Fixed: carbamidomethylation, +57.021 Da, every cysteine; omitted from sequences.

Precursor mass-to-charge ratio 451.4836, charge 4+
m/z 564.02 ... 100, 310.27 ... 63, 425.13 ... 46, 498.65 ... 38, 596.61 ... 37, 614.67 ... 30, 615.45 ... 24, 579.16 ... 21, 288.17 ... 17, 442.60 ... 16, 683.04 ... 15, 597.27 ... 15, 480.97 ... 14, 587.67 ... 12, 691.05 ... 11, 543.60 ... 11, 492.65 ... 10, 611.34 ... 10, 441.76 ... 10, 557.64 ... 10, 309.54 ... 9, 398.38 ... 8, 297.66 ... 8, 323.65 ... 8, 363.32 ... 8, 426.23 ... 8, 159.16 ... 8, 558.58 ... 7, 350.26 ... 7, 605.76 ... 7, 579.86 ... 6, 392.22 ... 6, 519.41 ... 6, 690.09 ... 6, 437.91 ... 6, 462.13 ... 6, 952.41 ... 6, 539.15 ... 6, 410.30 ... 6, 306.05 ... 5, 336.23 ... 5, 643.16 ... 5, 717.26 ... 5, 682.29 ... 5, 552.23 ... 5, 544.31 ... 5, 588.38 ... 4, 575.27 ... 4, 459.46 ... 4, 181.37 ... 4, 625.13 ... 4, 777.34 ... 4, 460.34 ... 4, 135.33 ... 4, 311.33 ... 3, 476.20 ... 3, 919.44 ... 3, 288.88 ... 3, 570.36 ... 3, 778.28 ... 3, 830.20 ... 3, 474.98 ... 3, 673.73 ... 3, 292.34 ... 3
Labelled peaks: 543.60 = y5; 579.16 = y12^2; 614.67 = y13^2 +A; 425.13 = b9^2; 717.26 = b7-17
Best match: CRSDGASGGSPDLLIAVK 90%
Mods: only the fixed ones | Formula: C74H127N23O27S | Calculated mass: 1801.8992 Da | Error: +3.3 ppm | Cleavages seen: 4 of 17 | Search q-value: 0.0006 | Protein: UDP-GlcNAc:betaGal beta-1,3-N-acetylglucosaminyltransferase 9 (B3gnt9, Q8VI16) | Measured neutral mass: 1801.905 Da | Residues whose order the peaks leave open: C1-G5, S7-G9, S10-L13, L14-K18

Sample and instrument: This one is from Mus musculus. Sample details: strain: TtT/GF; material: cultured cells; silac mix: vehicle (light) and SB431542 TGFβ receptor I inhibitor (heavy); fraction: fraction 2. The sample was digested using trypsin. The instrument was LTQ Orbitrap. Fragment tolerance: 0.5 m/z.